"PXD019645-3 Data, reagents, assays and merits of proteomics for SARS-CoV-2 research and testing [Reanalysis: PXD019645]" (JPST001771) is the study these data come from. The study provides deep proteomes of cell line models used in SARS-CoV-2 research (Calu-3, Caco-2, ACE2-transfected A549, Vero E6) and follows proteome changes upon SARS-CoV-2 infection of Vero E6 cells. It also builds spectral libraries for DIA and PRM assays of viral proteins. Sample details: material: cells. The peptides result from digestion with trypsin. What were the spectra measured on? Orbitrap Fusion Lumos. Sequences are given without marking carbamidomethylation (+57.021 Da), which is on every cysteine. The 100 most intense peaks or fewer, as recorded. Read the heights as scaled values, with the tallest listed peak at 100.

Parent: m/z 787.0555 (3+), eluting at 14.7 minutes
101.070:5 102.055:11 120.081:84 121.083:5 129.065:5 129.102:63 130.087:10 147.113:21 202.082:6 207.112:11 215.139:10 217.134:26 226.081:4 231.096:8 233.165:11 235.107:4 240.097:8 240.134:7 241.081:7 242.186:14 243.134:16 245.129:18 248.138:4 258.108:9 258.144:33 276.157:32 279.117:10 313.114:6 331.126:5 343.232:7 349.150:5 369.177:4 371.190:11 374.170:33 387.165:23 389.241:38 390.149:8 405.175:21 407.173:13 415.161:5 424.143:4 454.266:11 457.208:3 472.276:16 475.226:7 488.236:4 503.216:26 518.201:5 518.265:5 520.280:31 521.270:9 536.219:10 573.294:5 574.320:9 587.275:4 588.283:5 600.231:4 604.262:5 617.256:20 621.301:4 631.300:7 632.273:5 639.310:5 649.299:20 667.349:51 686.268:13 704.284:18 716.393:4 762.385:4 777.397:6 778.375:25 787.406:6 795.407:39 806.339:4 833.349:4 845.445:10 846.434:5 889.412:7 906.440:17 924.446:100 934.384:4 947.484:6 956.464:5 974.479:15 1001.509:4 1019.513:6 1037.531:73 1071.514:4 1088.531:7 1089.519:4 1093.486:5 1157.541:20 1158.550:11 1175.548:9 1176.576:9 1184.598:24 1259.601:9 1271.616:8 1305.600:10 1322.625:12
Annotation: 101.070 Imm-Q | 102.055 Imm-E | 120.081 Imm-F | 121.083 Imm-F M+1 | 129.102 y1-H2O | 130.087 y1-NH3 | 147.113 y1 | 202.082 internal NS | 207.112 internal SF-CO | 215.139 internal LE-CO | 217.134 internal PF-CO | 231.096 internal TE | 235.107 internal SF | 240.097 internal EQ-H2O | 242.186 b2 | 243.134 internal LE | 245.129 internal PF | 258.108 internal EQ | 258.144 y2-H2O | 276.157 y2 | 279.117 internal FM | 313.114 internal ENS-H2O | 331.126 internal ENS | 343.232 b3 | 349.150 internal NSF | 371.190 internal LEQ | 374.170 internal EPF | 387.165 internal EQF-H2O | 389.241 y3 | 405.175 internal EQF | 407.173 internal QFM | 454.266 b4-H2O | 472.276 b4 | 503.216 internal EPFE | 520.280 y4 | 536.219 internal EQFM | 588.283 b10(2+) | 617.256 internal PFEEN | 667.349 y5 | 704.284 internal PFEENS | 716.393 b6 | 777.397 y6-H2O | 778.375 y6-NH3 | 795.407 y6 | 845.445 b7 | 906.440 y7-H2O | 924.446 y7 | 956.464 b8-H2O | 974.479 b8 | 1019.513 y8-H2O | 1037.531 y8 | 1071.514 b9-NH3 | 1088.531 b9 | 1157.541 b10-H2O | 1158.550 b10-H2O M+1 | 1175.548 b10 | 1184.598 y9 | 1271.616 y10 | 1305.600 b11-NH3 | 1322.625 b11
Proposed peptide: LKTEPFEENSFLEQFMIEK
Posterior probability: 0.99
Other possibilities: n/a
Mods: none
Precursor mass error: -0.3 ppm
Explained intensity: 83%
Bonds covered: 16 of 18
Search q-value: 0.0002
Measured neutral mass: 2358.145 Da